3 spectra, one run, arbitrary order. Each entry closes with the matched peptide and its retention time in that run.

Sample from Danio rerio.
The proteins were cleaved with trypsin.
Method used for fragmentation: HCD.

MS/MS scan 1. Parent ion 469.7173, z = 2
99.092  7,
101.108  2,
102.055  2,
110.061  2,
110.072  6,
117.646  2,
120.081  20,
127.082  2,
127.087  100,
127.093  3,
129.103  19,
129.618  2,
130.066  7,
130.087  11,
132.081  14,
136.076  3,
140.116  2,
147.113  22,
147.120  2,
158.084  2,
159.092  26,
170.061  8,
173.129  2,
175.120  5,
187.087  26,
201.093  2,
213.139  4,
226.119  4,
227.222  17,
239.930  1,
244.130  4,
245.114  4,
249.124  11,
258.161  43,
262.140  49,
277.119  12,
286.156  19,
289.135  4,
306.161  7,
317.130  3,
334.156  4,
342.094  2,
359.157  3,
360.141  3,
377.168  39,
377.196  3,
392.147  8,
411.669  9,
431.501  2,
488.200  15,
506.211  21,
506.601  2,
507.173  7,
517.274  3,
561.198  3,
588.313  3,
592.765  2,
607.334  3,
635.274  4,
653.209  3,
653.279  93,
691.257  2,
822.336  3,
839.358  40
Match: VWFEDDK
Estimated confidence: 99%
Interpreted peaks: [(101.108, "immonium K"), (102.055, "immonium E"), (120.081, "immonium F"), (129.103, "y1-H2O"), (130.087, "y1-NH3"), (147.113, "y1"), (159.092, "immonium W"), (244.130, "y2-H2O"), (245.114, "y2-NH3"), (249.124, "internal FE-CO"), (258.161, "a2"), (262.140, "y2"), (277.119, "internal FE"), (286.156, "b2"), (306.161, "internal WF-CO"), (334.156, "internal WF"), (359.157, "y3-H2O"), (360.141, "y3-NH3"), (377.168, "y3"), (392.147, "internal FED"), (411.669, "y6-NH3++"), (488.200, "y4-H2O"), (506.211, "y4"), (507.173, "internal FEDD"), (635.274, "y5-H2O"), (653.279, "y5"), (822.336, "y6-NH3"), (839.358, "y6")]
Recorded at 61.3 min

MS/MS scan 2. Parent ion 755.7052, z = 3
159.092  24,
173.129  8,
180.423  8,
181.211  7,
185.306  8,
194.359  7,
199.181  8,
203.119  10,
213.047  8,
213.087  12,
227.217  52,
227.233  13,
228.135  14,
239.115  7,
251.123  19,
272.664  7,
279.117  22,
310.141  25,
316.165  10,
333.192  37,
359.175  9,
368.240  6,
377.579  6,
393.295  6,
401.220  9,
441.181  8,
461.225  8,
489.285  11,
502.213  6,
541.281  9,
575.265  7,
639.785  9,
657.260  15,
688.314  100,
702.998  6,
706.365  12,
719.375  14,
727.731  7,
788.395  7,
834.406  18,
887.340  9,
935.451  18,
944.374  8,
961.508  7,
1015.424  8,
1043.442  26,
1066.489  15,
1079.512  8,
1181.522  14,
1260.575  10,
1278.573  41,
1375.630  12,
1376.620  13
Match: FMVQSLLAPPDMTDTEGVWK
Estimated confidence: 99%
Interpreted peaks: [(159.092, "immonium W"), (213.087, "internal PD"), (228.135, "internal VQ"), (251.123, "a2"), (279.117, "b2"), (310.141, "internal PPD"), (316.165, "y2-NH3"), (333.192, "y2"), (359.175, "internal MVQ"), (441.181, "internal PPDM"), (489.285, "y4"), (575.265, "b5-H2O"), (639.785, "y11++"), (657.260, "internal PPDMTD"), (688.314, "y12++"), (706.365, "b6"), (719.375, "y6"), (834.406, "y7"), (935.451, "y8"), (1066.489, "y9"), (1181.522, "y10"), (1260.575, "y11-H2O"), (1278.573, "y11"), (1375.630, "y12")]
Recorded at 118.9 min

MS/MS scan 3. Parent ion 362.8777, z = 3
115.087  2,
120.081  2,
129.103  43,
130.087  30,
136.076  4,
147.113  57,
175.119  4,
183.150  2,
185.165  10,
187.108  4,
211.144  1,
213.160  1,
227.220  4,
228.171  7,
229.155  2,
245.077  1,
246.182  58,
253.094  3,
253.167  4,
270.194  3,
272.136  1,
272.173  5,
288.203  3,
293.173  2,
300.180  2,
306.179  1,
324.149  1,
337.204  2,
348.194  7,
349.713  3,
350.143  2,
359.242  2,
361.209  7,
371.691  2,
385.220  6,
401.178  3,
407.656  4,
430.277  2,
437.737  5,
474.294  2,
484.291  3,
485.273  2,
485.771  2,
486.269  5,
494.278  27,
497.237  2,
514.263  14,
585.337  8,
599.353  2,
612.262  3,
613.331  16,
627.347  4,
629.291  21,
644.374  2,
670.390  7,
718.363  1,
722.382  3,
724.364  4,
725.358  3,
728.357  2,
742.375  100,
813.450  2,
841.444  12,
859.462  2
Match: VLRDEIDVK
Estimated confidence: 99%
Interpreted peaks: [(129.103, "y1-H2O"), (130.087, "y1-NH3"), (147.113, "y1"), (185.165, "a2"), (213.160, "b2"), (228.171, "y2-H2O"), (229.155, "y2-NH3"), (245.077, "internal DE"), (246.182, "y2"), (270.194, "internal LR"), (272.136, "internal RD"), (361.209, "y3"), (385.220, "internal LRD"), (401.178, "internal RDE"), (437.737, "y7++"), (474.294, "y4"), (484.291, "b4"), (485.273, "y8-H2O++"), (485.771, "y8-H2O++ M+1"), (494.278, "y8++"), (514.263, "internal LRDE"), (585.337, "a5"), (613.331, "b5"), (718.363, "y6"), (813.450, "a7"), (841.444, "b7")]
Recorded at 33.9 min